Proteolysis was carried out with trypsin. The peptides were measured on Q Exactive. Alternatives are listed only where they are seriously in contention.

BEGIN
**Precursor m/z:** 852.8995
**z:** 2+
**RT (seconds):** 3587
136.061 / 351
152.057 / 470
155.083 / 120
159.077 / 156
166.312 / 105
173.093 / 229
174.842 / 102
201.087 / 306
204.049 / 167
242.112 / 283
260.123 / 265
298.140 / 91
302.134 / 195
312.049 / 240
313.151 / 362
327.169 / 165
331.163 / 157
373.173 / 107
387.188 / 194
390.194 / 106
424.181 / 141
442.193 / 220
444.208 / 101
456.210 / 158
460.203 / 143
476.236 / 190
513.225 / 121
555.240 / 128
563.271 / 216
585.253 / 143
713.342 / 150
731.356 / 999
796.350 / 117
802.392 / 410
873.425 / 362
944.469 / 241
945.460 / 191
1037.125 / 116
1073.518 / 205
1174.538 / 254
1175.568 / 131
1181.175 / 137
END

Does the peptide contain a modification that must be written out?
No, none.

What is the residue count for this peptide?
Residue count: 18.

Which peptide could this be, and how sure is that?
SATAEATEAAAPASAEEK - secure

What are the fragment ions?
AT-H2O internal 155.083
b2 159.077
AT internal 173.093
AE internal 201.087
b3-H2O 242.112
b3 260.123
TAE internal 302.134
b4-H2O 313.151
APAS internal 327.169
b4 331.163
ATAE internal 373.173
y3-H2O 387.188
b5-H2O 442.193
PASAE internal 456.210
b5 460.203
y4 476.236
b6-H2O 513.225
y5 563.271
PASAEE internal 585.253
y7-H2O 713.342
y7 731.356
y8 802.392
y9 873.425
y10 944.469
y11 1073.518
y12 1174.538

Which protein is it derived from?
Conserved lysine-rich protein, putative (AFUA_4G12450, Q4WQD6, Aspergillus fumigatus), residues 314 to 331.

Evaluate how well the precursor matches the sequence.
Computed m/z 852.8998, giving -0.3 ppm error.

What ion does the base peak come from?
At m/z 731.356 the ion is y7, which denotes the last 7 residues (PASAEEK), charge 1+.

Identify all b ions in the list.
b2, b3, b4 and b5.